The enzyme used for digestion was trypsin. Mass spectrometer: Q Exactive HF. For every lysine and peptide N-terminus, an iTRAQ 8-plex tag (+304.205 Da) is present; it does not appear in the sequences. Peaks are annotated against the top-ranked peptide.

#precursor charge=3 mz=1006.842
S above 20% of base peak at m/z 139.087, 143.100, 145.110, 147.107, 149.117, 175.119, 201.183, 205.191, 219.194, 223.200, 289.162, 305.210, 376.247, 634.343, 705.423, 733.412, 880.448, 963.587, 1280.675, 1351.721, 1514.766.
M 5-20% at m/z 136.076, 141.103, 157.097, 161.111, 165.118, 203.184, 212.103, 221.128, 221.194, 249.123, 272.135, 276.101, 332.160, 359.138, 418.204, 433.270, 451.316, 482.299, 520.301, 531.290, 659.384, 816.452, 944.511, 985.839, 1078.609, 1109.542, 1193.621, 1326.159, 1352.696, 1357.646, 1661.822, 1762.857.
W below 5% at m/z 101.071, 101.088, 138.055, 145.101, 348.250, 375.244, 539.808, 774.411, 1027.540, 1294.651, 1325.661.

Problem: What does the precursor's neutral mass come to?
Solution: From (m/z − 1.00728) × 3 we get 3017.504 Da.

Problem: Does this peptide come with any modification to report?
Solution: The answer is yes: oxidation on M6.

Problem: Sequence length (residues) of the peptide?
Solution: Length: 21 residues.

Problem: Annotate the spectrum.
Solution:
Imm-Q	101.071
Imm-Y	136.076
y1	175.119
int TF-CO	221.128
int TF	249.123
y2-NH3	272.135
int M(ox)Q	276.101
y2	289.162
whole tag	305.210
a1	348.250
b1	376.247
y3	418.204
b2	433.270
y5++	482.299
b3	520.301
y4	531.290
y6++	539.808
b4	634.343
b5	733.412
b6-CH4SO	816.452
b6	880.448
b7-CH4SO	944.511
y5	963.587
y6	1078.609
b8	1109.542
y7	1193.621
y8	1280.675
y9	1351.721
b10	1357.646
y10	1514.766
y11	1661.822
y12	1762.857

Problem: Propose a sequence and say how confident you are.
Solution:
- AGSNVM(ox)QTFTFYASDDKLENR, 0.99